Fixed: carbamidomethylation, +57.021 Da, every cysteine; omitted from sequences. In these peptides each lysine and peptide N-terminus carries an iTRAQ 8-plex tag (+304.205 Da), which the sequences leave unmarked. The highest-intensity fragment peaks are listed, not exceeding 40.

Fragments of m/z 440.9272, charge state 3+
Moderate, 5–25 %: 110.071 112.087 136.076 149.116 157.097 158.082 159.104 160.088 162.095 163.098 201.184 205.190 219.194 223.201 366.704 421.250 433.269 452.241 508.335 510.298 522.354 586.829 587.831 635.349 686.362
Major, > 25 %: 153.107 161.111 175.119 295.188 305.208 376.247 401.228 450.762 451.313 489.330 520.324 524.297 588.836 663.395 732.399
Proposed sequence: QRPDVFVR
ID confidence: 99%
Modifications: only the fixed ones
Chemical formula: C52[13C]7H97N18[15N]O15
Calculated mass: 1319.7617 Da
Error: -1.4 ppm
Cleavages seen: 7 of 7
Protein: RanBD1 domain-containing protein (PHATRDRAFT_49127, B7G9K6)
Taxon: Phaeodactylum tricornutum
Stretches of unproven order: none
Fragment annotation: 401.23 [b4 2+], 175.12 [y1], 520.32 [y4], 524.30 [b6 2+], 732.40 [y6], 295.19 [b2 2+], 450.76 [b5 2+], 421.25 [y3], 433.27 [b1], 635.35 [y5], 112.09 [immonium R-NH3], 366.70 [y6 2+]

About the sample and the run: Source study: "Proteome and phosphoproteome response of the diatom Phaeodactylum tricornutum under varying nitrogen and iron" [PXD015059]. This one is from Phaeodactylum tricornutum. Sample conditions: material: cells. Peptides were generated by digestion with trypsin. Instrument = LTQ Orbitrap Velos.